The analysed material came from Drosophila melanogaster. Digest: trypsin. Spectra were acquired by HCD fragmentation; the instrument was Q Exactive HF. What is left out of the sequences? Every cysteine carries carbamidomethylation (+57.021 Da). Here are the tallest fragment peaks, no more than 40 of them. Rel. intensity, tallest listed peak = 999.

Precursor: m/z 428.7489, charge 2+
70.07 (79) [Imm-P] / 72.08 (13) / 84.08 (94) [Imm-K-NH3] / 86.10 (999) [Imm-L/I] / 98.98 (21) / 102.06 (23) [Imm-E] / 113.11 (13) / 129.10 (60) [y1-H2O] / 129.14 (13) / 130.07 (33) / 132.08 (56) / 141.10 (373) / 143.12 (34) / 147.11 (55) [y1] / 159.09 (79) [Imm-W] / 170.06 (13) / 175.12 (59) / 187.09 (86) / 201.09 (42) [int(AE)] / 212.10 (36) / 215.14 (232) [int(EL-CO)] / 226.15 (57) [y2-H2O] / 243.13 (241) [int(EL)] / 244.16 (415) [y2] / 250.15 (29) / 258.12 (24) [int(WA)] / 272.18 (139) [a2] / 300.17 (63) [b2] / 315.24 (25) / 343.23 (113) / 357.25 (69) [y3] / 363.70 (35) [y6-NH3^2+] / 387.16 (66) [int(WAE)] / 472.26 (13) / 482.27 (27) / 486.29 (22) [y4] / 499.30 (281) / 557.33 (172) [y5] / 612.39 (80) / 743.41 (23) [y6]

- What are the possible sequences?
  1. LWAELPK - almost certain

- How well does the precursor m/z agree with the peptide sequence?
  By calculation the m/z is 428.7500, which means an error of -2.6 ppm.

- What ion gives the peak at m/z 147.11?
  The ion observed at m/z 147.11 is y1. It represents the last residue (K), charge 1+.

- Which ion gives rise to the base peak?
  The ion observed at m/z 86.10 is Imm-L/I. It represents the immonium ion of leucine or isoleucine.

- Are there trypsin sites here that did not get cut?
  No missed sites.